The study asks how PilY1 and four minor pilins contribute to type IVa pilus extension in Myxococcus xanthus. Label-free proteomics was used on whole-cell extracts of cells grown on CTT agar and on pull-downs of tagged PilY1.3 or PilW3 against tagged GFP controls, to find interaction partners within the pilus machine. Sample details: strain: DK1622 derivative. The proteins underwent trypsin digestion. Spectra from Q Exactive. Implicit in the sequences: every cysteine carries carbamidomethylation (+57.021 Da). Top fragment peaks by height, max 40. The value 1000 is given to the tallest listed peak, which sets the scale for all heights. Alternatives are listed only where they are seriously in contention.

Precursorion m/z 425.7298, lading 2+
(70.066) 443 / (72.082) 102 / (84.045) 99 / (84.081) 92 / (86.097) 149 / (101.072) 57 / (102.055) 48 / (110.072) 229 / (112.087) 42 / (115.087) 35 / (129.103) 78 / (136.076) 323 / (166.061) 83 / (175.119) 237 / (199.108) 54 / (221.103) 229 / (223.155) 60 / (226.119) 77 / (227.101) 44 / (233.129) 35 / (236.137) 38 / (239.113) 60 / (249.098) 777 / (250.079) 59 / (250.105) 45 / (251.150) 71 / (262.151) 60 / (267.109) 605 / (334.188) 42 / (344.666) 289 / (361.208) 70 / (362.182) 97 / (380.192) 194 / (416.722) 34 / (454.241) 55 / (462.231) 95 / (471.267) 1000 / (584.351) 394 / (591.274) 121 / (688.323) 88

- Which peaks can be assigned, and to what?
  P immonium (70.07), E-H2O immonium (84.05), L/I immonium (86.10), Q immonium (101.07), a1 (102.06), H immonium (110.07), R-NH3 immonium (112.09), y1 (175.12), internal HL-CO (223.16), internal PQ (226.12), y4++ (236.14), a2 (239.11), b2-H2O (249.10), internal HL (251.15), b2 (267.11), y6++ (361.21), b3-H2O (362.18), b3 (380.19), precursor-H2O++ (416.72), y4-NH3 (454.24), y4 (471.27), y5 (584.35)

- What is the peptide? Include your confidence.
  EHLPQAR
Confidence in the match: 0.99
Other candidates: none

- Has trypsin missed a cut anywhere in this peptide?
  Missed cleavages: none.

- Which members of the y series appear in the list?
  y1, y4, y5 and y6.

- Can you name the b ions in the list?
  b2 and b3.

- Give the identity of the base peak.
  m/z: 471.267 | Ion: y4 | Description: the last 4 residues (PQAR), charge 1+